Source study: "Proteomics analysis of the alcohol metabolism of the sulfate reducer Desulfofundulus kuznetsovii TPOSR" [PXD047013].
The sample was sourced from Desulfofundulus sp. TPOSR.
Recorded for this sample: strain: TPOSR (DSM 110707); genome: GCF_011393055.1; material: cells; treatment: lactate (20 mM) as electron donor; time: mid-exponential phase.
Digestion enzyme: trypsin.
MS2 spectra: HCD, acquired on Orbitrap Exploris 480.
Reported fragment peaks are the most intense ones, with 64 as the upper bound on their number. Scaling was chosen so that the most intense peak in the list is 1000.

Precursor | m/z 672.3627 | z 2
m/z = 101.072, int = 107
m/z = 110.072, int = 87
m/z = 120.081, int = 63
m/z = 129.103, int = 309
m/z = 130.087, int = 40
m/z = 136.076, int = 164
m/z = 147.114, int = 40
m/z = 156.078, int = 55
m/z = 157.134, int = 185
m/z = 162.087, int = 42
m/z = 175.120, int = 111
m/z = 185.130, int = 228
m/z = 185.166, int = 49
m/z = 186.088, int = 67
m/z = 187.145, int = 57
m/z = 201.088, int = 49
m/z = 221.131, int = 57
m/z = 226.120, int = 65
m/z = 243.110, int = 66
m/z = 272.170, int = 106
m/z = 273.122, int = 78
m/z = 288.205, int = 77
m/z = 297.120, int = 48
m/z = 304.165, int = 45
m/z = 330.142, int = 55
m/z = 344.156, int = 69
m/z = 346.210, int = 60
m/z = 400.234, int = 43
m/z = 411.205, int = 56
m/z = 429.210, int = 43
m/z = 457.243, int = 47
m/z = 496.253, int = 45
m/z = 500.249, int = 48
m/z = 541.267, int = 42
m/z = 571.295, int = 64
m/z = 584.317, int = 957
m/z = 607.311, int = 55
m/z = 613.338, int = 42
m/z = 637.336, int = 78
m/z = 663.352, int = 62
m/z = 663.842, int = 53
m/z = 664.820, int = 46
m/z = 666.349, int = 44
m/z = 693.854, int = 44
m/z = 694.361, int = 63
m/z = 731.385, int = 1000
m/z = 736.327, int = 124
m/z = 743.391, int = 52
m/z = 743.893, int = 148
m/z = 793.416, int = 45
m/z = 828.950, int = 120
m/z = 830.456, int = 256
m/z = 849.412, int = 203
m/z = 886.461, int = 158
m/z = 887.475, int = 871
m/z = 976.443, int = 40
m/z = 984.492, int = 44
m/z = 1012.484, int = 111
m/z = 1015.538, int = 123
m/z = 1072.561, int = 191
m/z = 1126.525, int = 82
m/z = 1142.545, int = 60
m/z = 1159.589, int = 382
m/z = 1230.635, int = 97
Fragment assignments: imm Q 101.072 | imm F 120.081 | a2+ 157.134 | y1+ 175.120 | b2+ 185.130 | int GQ 186.088 | int GAP 226.120 | int GQG 243.110 | y2+ 272.170 | int SGQ 273.122 | int GVF 304.165 | int SGQG 330.142 | int ASGQ 344.156 | y4+ 400.234 | b5+ 457.243 | b6-H2O+ 496.253 | y12-H2O++ 571.295 | y6+ 584.317 | y13-NH3++ 607.311 | b7+ 613.338 | parent-H2O++ 663.352 | parent-NH3++ 663.842 | y7+ 731.385 | b8-NH3+ 743.391 | y8+ 830.456 | y9+ 887.475 | b11-NH3+ 984.492 | y10+ 1015.538 | b12+ 1072.561 | y12-NH3+ 1142.545 | y12+ 1159.589 | y13+ 1230.635
Ranked matches:
- IASGQGVFPSGAPR (99%)
Modifications: none
Molecular formula: C59H94N18O18
Intensity explained: 68%
Bond coverage: 10 of 13
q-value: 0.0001
Source protein: Benzoyl-CoA reductase/2-hydroxyglutaryl-CoA dehydratase subunit, BcrC/BadD/HgdB (SAMN02745219_03262, A0A1M6LX31)
Residues: 264-277